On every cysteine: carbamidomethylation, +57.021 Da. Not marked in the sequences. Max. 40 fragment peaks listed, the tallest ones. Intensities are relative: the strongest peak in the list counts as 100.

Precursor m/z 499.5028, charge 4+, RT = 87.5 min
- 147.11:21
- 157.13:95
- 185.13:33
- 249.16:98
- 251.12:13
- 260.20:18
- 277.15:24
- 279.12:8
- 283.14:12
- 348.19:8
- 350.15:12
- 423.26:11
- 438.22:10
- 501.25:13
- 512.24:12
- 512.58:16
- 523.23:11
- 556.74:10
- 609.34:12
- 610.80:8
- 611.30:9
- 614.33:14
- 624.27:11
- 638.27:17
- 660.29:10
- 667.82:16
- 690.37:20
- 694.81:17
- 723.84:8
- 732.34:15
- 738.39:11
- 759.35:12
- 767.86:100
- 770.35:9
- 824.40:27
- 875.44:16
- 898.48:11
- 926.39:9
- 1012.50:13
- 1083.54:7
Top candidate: ALYLAENHAHHEWYLK
P(correct): 0.99
Other contenders: n/a
Mods: none
Formula: C94H131N25O24
Calculated mass: 1993.9799 Da
Error: +1.1 ppm
Matched intensity: 76%
Bonds covered: 14 of 15
Protein: Vacuolar protein sorting-associated protein 11 homolog (VPS11, Q9H270)
Measured neutral mass: 1993.982 Da
Order not shown by the fragments: A1-L2
Annotated peaks:
| m/z | ion |
|---|---|
| 147.11 | y1 |
| 157.13 | a2 |
| 185.13 | b2 |
| 249.16 | int(LY-CO) |
| 260.20 | y2 |
| 277.15 | int(LY) |
| 348.19 | b3 |
| 350.15 | int(WY) |
| 423.26 | y3 |
| 438.22 | y6++ |
| 512.24 | y12+++ |
| 512.58 | y12+++ iso1 |
| 609.34 | y4 |
| 610.80 | y9++ |
| 611.30 | y9++ iso1 |
| 667.82 | y10++ |
| 732.34 | y11++ |
| 738.39 | y5 |
| 759.35 | y12-NH3++ |
| 767.86 | y12++ |
| 824.40 | y13++ |
| 875.44 | y6 |
| 1012.50 | y7 |
| 1083.54 | y8 |

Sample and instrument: Sample organism: Homo sapiens. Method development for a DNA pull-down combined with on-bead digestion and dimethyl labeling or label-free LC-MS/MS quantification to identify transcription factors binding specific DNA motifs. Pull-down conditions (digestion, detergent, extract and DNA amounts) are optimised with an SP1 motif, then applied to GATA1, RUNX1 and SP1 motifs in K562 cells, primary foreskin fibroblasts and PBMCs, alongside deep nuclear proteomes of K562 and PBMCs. Sample conditions: material: peripheral blood mononuclear cell nuclear extract; treatment: none (nuclear proteome); extract: nuclear extract, FASP digest; method: label-free, SAX fractionation; fraction: SAX pH 5. For these spectra the fragmentation method was HCD.